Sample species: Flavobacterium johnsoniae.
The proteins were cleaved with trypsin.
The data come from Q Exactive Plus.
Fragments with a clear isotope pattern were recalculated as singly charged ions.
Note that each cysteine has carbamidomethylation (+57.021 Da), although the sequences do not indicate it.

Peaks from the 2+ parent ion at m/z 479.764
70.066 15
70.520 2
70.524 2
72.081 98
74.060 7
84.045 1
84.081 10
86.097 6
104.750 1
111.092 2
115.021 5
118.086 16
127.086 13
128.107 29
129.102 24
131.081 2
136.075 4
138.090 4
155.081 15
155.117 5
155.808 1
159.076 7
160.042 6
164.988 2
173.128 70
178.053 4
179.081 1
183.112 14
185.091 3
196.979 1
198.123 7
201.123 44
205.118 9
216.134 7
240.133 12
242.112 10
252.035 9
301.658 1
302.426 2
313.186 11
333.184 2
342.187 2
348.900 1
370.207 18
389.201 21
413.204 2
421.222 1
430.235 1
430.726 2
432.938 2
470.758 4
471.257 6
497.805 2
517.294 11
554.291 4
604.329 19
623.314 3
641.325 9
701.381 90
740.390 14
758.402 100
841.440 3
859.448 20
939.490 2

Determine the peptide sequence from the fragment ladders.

The precursor sits at m/z 479.764 with charge 2+, so the neutral mass is 957.513 Da.

y ladder (C-terminus first), start = water + proton (19.018):
y1 118.086: +99.068 = V
y2 205.118: +87.032 = S
y4 389.201: +184.083 = maybe P + S; order not shown
y5 517.294: +128.093 = K
y6 604.329: +87.035 = S
y7 701.381: +97.052 = P
y8 758.402: +57.021 = G
y9 859.448: +101.046 = T
End of the y ladder to MH+: 99.07 = V

b ions read from the N-terminal end; the starting point is a proton (1.007):
b2 201.123: +200.116 = maybe L/I + S, or T + V; order not shown
b(n) 841.440: +640.317 = an unresolved gap
Subtracting water and the last b ion from MH+: 99.07 = V

What the steps support is VTGPSK[gap 184.083]SV; they leave the rest open.

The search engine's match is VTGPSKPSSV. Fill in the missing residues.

184.083 = PS (calculated 184.085)
Whole peptide: calculated 957.513 Da, measured 957.513.

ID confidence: 0.99
Peak annotations: y8 (758.402) | imm(V) (72.081) | y7 (701.381) | a2 (173.128) | b2 (201.123) | y4 (389.201) | y9 (859.448) | y6 (604.329) | internal GPSK (370.207) | y1 (118.086) | imm(P) (70.066) | internal GP (155.081) | y8-H2O (740.390) | b2-H2O (183.112) | internal GP-CO (127.086) | b3-H2O (240.133) | y5 (517.294) | internal PSK (313.186) | imm(K-NH3) (84.081) | internal GPS (242.112) | y2 (205.118) | internal SK-H2O (198.123) | imm(T) (74.060) | internal TG (159.076) | internal SK (216.134) | prec-H2O^2 (470.758) | b9 (841.440) | internal PS (185.091) | internal TG-CO (131.081) | y7-H2O^2 (342.187) | b9^2 (421.222)